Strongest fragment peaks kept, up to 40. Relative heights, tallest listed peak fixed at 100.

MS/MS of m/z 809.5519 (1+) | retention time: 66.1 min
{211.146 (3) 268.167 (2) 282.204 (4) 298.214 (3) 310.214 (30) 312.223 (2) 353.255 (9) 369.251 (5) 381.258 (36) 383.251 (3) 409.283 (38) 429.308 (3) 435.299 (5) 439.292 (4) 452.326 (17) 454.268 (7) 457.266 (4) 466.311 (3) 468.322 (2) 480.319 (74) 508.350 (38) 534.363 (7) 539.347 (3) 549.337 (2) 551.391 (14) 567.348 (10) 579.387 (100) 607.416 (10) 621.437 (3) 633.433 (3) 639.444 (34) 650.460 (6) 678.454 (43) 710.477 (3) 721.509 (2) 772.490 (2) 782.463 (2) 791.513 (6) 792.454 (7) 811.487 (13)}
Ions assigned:
429.308	y(4)
639.444	y(6)
710.477	y(7)
268.167	b(3)
480.319	b(5)
579.387	b(6)
678.454	b(7)
312.223	y(3)-H2O
452.326	a(5)
551.391	a(6)
650.460	a(7)
211.146	internal-PI
298.214	internal-VVV
310.214	internal-PIV
409.283	internal-PIVV
508.350	internal-PIVVV
Best match: VAPIVVVI, probability 99%
Elemental formula: C40H72N8O9; Monoisotopic mass: 808.5422 Da; Explained intensity: 73%; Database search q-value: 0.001; Protein match: ATP-binding cassette sub-family C member 5 (ABCC5, O15440); Taxon: Homo sapiens; Precursor neutral mass: 808.545 Da; Order taken from the database: none

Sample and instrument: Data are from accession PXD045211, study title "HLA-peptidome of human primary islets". The sample was sourced from Homo sapiens. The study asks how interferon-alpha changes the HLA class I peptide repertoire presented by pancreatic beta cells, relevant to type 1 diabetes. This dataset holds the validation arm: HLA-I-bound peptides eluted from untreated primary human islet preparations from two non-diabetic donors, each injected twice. Recorded for this sample: material: pancreatic islets; clinical group: non-diabetic donor; treatment: none (untreated); extract: HLA class I-bound peptides (W6/32 immunoprecipitation). The experiment did not involve protease digestion of the sample. Which instrument? timsTOF SCP.